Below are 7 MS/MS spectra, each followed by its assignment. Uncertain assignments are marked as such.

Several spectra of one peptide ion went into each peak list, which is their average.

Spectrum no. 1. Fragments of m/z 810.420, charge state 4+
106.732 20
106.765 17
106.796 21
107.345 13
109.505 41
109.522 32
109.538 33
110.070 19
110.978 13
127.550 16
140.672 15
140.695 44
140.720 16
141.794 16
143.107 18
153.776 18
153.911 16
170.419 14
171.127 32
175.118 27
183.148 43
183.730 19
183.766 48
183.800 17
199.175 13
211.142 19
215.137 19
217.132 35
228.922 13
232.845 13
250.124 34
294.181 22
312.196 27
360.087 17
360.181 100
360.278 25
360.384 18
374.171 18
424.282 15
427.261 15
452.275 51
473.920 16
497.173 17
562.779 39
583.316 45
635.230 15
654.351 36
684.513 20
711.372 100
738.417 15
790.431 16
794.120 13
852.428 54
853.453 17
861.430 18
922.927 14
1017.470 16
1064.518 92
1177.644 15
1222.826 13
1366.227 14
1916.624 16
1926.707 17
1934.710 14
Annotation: {"175.118": "y1+", "852.428": "y7+", "1064.518": "y9+", "452.275": "b1+", "583.316": "b2+", "654.351": "b3+", "711.372": "b4+", "790.431": "b5-H2O+", "424.282": "a1+", "374.171": "internal-PFE", "110.070": "immonium H"}
Call: (itraq8)-FMAGPFEIEPITVTHSIPDC(cam)SGLFLR
How sure: 90%
PTMs: an iTRAQ 8-plex tag on the N-terminus and carbamidomethylation on C20; Share of listed intensity explained: 29%; Bond coverage: 7 of 25; Organism: Arabidopsis thaliana; Residues whose order the peaks leave open: P5-I17, P18-D19, C20-L25

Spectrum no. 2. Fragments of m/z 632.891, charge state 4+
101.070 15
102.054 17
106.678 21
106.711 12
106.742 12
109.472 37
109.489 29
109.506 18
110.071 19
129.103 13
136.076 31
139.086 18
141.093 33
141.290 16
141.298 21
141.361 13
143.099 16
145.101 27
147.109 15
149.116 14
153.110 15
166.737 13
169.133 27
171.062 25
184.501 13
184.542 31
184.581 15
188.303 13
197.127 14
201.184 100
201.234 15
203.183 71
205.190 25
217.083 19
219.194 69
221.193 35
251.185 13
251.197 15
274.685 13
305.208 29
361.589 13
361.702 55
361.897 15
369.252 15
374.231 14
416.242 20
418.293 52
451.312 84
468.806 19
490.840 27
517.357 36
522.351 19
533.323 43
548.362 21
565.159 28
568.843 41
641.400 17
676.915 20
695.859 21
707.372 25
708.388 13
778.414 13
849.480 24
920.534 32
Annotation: {"451.312": "y1+", "490.840": "y3++", "418.293": "b1+", "517.357": "b2+", "849.480": "b6+", "920.534": "b7+", "102.054": "immonium E", "305.208": "cleaved tag"}
Call: (itraq8)-IVSSTGALSLSEVPK(itraq8)K(itraq8)
How sure: 85%
Competing matches: other (prob. 15%)
PTMs: an iTRAQ 8-plex tag on the N-terminus, an iTRAQ 8-plex tag on K15 and an iTRAQ 8-plex tag on K16; Share of listed intensity explained: 19%; Bond coverage: 6 of 15; Organism: Arabidopsis thaliana; Residues whose order the peaks leave open: S3-G6, L8-V13, P14-K15

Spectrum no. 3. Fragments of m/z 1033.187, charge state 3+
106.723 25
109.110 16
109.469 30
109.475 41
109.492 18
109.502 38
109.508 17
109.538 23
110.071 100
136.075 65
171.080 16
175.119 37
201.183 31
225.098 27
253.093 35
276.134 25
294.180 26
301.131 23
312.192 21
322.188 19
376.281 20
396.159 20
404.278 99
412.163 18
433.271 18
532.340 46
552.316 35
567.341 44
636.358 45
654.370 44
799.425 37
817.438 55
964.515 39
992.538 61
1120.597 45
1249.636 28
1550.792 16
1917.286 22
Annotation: {"175.119": "y1+", "552.316": "y4+", "992.538": "y8+", "1120.597": "y10+", "1249.636": "y11+", "404.278": "b1+", "567.341": "b2+", "654.370": "b3+", "817.438": "b4+", "964.515": "b5+", "636.358": "b3-H2O+", "799.425": "b4-H2O+", "376.281": "a1+", "225.098": "internal-DH-CO", "253.093": "internal-DH", "276.134": "internal-FQ", "294.180": "internal-PLT-H2O", "301.131": "internal-HY", "312.192": "internal-PLT", "110.071": "immonium H", "136.075": "immonium Y"}
Call: (itraq8)-VYSYFQELVDHYEGAPLTEYTLR
How sure: 90%
PTMs: an iTRAQ 8-plex tag on the N-terminus; Share of listed intensity explained: 69%; Bond coverage: 10 of 22; Organism: Arabidopsis thaliana; Residues whose order the peaks leave open: Q6-Y12, G14-A15, P16-E19, Y20-L22

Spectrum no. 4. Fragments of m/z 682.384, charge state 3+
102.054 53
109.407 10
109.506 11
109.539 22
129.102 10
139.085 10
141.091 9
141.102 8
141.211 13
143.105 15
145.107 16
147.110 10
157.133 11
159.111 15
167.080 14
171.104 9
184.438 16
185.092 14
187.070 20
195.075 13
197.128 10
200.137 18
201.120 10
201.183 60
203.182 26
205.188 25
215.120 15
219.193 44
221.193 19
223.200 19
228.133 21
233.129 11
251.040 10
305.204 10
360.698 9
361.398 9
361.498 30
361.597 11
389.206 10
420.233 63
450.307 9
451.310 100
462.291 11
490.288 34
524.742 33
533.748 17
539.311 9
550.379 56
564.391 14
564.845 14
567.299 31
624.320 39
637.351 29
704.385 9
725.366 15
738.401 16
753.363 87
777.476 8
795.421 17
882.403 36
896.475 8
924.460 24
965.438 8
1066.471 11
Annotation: {"451.310": "y1+", "564.391": "y2+", "490.288": "b3+", "637.351": "b4+", "738.401": "b5+", "795.421": "b6+", "924.460": "b7+", "462.291": "a3+", "896.475": "a7+", "102.054": "immonium E", "305.204": "cleaved tag"}
Call: (itraq8)-GGAFTGEISVEQ(deam)LK(itraq8)
How sure: 95%
PTMs: an iTRAQ 8-plex tag on the N-terminus, deamidation on Q12 and an iTRAQ 8-plex tag on K14; Share of listed intensity explained: 23%; Bond coverage: 7 of 13; Organism: Arabidopsis thaliana; Residues whose order the peaks leave open: G1-A3, I8-Q12

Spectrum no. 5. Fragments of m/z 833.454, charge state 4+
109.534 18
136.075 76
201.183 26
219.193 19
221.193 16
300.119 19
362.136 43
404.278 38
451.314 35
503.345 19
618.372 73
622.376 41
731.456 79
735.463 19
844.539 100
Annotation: {"451.314": "y1+", "622.376": "y3+", "735.463": "y4+", "404.278": "b1+", "503.345": "b2+", "618.372": "b3+", "731.456": "b4+", "844.539": "b5+", "300.119": "internal-PDS", "136.075": "immonium Y"}
Call: (itraq8)-VVDLLYDTAIISSGFTPDSPAELGNK(itraq8)
How sure: 90%
PTMs: an iTRAQ 8-plex tag on the N-terminus and an iTRAQ 8-plex tag on K26; Share of listed intensity explained: 80%; Bond coverage: 8 of 25; Organism: Arabidopsis thaliana; Residues whose order the peaks leave open: Y6-E22, G24-N25

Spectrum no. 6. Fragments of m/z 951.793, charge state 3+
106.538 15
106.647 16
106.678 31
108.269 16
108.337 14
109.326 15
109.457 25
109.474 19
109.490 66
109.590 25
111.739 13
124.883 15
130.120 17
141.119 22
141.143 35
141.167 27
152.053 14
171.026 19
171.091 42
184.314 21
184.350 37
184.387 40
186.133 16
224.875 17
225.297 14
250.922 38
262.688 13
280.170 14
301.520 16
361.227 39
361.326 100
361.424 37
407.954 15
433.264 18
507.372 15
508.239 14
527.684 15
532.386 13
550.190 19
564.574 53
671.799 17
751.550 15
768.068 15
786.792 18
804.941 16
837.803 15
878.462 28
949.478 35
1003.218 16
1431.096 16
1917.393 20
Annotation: {"433.264": "b1+", "878.462": "b5+", "949.478": "b6+"}
Call: (itraq8)-QSTQEAVVDPDVTATSNGDASAETR
How sure: 60%
Competing matches: other (prob. 40%)

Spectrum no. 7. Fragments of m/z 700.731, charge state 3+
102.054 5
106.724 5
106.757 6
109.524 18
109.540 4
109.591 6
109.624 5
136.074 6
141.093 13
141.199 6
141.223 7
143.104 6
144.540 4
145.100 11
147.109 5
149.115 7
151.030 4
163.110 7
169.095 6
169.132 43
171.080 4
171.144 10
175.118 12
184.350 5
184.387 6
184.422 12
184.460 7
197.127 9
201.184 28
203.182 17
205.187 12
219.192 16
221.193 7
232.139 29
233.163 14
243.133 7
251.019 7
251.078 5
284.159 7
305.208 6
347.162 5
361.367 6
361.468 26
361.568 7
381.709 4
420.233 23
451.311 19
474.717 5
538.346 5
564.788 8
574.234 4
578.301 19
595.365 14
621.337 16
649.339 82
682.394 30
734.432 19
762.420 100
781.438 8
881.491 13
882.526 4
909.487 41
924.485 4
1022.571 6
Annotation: {"451.311": "y1+", "538.346": "y2+", "595.365": "y3+", "682.394": "y4+", "420.233": "b1+", "578.301": "b3+", "649.339": "b4+", "762.420": "b5+", "909.487": "b6+", "1022.571": "b7+", "781.438": "y13-H2O++", "621.337": "a4+", "734.432": "a5+", "881.491": "a6+", "169.095": "internal-AP", "169.132": "internal-PV-CO", "197.127": "internal-PV", "243.133": "internal-LE", "284.159": "internal-PVS", "102.054": "immonium E", "305.208": "cleaved tag"}
Call: (itraq8)-DTGALFLEAPVSGSK(itraq8)
How sure: 99%
PTMs: an iTRAQ 8-plex tag on the N-terminus and an iTRAQ 8-plex tag on K15; Share of listed intensity explained: 55%; Bond coverage: 10 of 14; Organism: Arabidopsis thaliana; Residues whose order the peaks leave open: T2-G3, E8-V11

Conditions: The biological source of the sample is Arabidopsis thaliana. Fragmentation type: HCD.